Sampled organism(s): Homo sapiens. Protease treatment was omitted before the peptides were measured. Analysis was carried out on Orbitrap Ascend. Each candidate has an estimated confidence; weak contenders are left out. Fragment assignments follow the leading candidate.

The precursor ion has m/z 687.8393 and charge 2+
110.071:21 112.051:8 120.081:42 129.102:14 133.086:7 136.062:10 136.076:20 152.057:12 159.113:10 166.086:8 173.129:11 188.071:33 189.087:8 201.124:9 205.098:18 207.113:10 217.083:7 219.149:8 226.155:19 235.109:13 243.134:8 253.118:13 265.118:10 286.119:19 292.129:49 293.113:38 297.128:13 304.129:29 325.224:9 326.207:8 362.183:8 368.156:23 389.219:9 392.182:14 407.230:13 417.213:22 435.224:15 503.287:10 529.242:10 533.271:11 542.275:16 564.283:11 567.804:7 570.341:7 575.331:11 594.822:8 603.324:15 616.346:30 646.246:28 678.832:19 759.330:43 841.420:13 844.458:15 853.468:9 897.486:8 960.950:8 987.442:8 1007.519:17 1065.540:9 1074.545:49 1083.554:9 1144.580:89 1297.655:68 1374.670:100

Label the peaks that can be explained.
y1 (205.098) | y2 (292.129) | y5 (616.346) | y7 (844.458) | y8 (1007.519) | y9 (1144.580) | b3 (368.156) | b5 (646.246) | b6 (759.330) | b9 (1083.554) | b9^2 (542.275) | y9-NH3^2 (564.283) | b9-H2O (1065.540) | b9-H2O^2 (533.271) | prec-H2O^2 (678.832) | prec (1374.670) | PKV internal (325.224) | YDI internal (392.182) | HYDI internal (529.242) | imm. H (110.071) | imm. Y (136.076)

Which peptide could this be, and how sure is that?
  TEHYDIPKVSW (0.99)

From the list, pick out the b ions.
b3, b5, b6 and b9.

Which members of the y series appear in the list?
y1, y2, y5, y7, y8 and y9.

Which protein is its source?
Protein FAM32A (FAM32A, Q9Y421), residues 100 to 110.

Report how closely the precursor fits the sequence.
By calculation the m/z is 687.8381, which means an error of +1.8 ppm.